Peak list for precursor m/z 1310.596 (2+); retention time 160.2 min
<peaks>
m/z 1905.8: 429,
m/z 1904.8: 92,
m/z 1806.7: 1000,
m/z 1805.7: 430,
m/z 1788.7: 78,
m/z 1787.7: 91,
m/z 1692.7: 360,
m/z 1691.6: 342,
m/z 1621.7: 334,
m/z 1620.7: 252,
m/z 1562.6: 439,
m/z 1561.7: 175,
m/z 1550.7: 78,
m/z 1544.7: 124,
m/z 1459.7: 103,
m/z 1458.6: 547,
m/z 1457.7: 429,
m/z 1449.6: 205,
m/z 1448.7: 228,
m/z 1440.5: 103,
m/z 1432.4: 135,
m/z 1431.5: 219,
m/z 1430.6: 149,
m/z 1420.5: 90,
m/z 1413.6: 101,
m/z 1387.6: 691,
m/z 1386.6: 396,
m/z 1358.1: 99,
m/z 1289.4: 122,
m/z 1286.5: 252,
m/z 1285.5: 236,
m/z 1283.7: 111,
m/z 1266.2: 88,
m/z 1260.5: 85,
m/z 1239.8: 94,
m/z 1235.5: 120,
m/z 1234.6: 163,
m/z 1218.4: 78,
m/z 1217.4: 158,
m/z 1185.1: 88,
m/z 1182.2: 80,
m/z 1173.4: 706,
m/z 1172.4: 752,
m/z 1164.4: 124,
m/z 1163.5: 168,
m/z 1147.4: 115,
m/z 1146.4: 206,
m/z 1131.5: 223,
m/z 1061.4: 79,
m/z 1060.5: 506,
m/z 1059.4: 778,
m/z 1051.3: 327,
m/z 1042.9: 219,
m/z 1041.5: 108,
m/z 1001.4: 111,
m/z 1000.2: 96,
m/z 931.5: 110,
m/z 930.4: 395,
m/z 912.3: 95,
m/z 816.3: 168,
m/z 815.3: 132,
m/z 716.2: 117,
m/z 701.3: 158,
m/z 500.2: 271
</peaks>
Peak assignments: 500.2: y4 | 701.3: y6 +SN | 816.3: y7 +D | 930.4: y8 +N | 1059.4: y9 +E | 1172.4: y10 +I | 1285.5: y11 +L | 1386.6: y12 +T | 1457.7: y13 +A | 1620.7: y14 +Y | 1691.6: y15 +A | 1805.7: y16 +N | 1904.8: y17 +V | 1051.3: y19(2+) +PV | 1131.5: y20(2+) +C(+57.02) | 716.2: b6 | 815.3: b7 +V | 1000.2: b9 +NA | 1163.5: b10 +Y | 1234.6: b11 +A | 1448.7: b13 +TL | 1561.7: b14 +I | 1146.4: b10-NH3 | 1217.4: b11-NH3 | 1430.6: b13-H2O | 1431.5: b13-NH3 | 1544.7: b14-NH3 | 1787.7: b16-NH3 | 912.3: b8-NH3 or y8-H2O | 931.5: y8 iso1 | 1060.5: y9 iso1 | 1147.4: b10-NH3 iso1 | 1164.4: b10 iso1 | 1218.4: b11-NH3 iso1 | 1235.5: b11 iso1 | 1432.4: b13-NH3 iso1 | 1449.6: b13 iso1 | 1692.7: y15 iso1
Plausible peptides: {"DDEC(+57.02)PVVNAYATLIENDSNPEVR": 0.99}
Elemental formula: C109H170N30O43S
Intensity explained: 59%
Bond coverage: 15 of 22
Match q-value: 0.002
Protein: Condensin complex subunit 3 (NCAPG, Q9BPX3)
Precursor neutral mass: 2619.177 Da
Order not fixed by the main ion series: D1-E3, P5-V6, S18-N19, P20-R23

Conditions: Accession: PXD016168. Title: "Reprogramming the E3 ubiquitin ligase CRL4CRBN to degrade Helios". The specimen is from Homo sapiens. Recorded for this sample: run type: fraction series; strain: Jurkat; material: cells; health: T-cell acute lymphoblastic leukemia cell line; time: 4 hours; tmt channels: vehicle (DMSO) x3, ALV1 1 µM, ALV2 1 µM; fraction: 4. Digest: trypsin. How were the spectra acquired? On Orbitrap Fusion Lumos, using CID. Low-resolution MS/MS; allow 0.5 m/z on fragment masses.